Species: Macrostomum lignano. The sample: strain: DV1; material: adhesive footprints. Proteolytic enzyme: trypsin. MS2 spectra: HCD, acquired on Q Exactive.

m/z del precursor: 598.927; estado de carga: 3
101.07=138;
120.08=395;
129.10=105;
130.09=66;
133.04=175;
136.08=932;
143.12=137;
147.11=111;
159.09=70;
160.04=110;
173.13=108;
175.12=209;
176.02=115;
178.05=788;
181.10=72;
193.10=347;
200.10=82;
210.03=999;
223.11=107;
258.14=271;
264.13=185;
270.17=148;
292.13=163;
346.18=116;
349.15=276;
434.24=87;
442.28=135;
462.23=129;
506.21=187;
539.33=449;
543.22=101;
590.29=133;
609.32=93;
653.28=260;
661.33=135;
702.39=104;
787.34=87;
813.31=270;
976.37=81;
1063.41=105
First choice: [Carbamidomethyl]-YAGIQAASYC[Carbamidomethyl]FC[Carbamidomethyl]GNR
Certainty: 75%
Not ruled out: none found
Measured neutral mass: 1793.759 Da
Annotated peaks:
101.07	immonium Q
120.08	immonium F
133.04	immonium C(cam)
136.08	immonium Y
175.12	y1
193.10	a1
200.10	int. QA
264.13	a2
292.13	b2
346.18	y3
349.15	b3
434.24	a4
462.23	b4
506.21	y4
590.29	b5
653.28	y5
661.33	b6
813.31	y6
976.37	y7
1063.41	y8